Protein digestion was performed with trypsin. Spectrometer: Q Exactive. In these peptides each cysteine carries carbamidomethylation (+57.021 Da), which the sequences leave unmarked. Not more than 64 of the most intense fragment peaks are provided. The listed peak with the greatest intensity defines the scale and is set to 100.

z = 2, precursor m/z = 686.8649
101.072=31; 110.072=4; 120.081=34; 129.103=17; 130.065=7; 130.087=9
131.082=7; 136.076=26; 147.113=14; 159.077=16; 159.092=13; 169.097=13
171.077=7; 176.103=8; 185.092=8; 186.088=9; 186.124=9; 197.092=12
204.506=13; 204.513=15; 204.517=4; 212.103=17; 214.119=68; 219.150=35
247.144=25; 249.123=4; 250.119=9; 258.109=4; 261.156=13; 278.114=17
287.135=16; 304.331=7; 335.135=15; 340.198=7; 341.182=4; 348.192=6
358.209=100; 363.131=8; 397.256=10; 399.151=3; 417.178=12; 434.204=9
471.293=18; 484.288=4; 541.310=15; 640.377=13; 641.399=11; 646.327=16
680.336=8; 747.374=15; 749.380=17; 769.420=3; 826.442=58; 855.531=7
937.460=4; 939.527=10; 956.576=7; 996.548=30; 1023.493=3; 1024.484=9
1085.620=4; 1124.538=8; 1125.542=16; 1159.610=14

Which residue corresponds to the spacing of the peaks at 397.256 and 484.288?
The gap amounts to 87.032; the matching residue is serine (S) at residue mass 87.032.

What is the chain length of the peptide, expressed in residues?
13 residues in total.

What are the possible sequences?
- VNYGIGEVGSHLK (99%)

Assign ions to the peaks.
y1 = 147.113, y3 = 397.256, y4 = 484.288, y5 = 541.310, y6 = 640.377, y7 = 769.420, y8 = 826.442, y9 = 939.527, y10 = 996.548, y11 = 1159.610, b2 = 214.119, b4 = 434.204, y1-H2O = 129.103, y1-NH3 = 130.087, b2-NH3 = 197.092, b4-NH3 = 417.178, a2 = 186.124, int. NYG = 335.135, immonium H = 110.072, immonium Y = 136.076

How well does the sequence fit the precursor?
m/z calculated: 686.8646. Resulting error: +0.4 ppm.